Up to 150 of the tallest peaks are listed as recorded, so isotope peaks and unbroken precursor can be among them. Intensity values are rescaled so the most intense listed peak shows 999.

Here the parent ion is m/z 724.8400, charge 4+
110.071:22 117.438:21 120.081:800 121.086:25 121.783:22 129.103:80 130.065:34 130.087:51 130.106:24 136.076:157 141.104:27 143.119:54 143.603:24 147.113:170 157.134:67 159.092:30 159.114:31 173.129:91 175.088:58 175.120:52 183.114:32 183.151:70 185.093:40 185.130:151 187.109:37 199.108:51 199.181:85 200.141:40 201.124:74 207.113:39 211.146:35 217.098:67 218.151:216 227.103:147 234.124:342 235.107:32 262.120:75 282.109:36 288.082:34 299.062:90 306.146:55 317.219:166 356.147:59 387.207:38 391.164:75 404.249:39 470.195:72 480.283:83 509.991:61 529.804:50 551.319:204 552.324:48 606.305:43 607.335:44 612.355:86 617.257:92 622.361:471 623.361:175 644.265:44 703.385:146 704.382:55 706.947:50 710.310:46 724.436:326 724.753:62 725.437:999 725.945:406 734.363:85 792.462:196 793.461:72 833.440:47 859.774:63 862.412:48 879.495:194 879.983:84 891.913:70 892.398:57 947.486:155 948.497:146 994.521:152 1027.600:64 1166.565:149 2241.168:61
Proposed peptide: NFETSTLSFSPEENFGDDSGLAAYVAK (confidence 0.99)
Explained intensity: 54%
Peak annotations:
147.113,y1
218.151,y2
317.219,y3
159.114,y3++
480.283,y4
551.319,y5
622.361,y6
792.462,y8
879.495,y9
994.521,y10
1166.565,y12
891.913,y17++
262.120,b2
391.164,b3
129.103,y1-H2O
130.087,y1-NH3
200.141,y2-H2O
201.124,y2-NH3
234.124,a2
157.134,internal-LA-CO
185.093,internal-SP
185.130,internal-LA
199.108,internal-PE-CO
207.113,internal-SF-CO
217.098,internal-SF-H2O
227.103,internal-PE
235.107,internal-SF
288.082,internal-GDD
306.146,internal-AAY
356.147,internal-PEE
617.257,internal-PEENF
120.081,imm(F)
136.076,imm(Y)
121.086,imm(F) iso1
130.106,y1-H2O iso1
552.324,y5 iso1
623.361,y6 iso1
793.461,y8 iso1

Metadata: The sample was obtained from Homo sapiens. The peptides come from proteins digested with trypsin. Fragmented using HCD.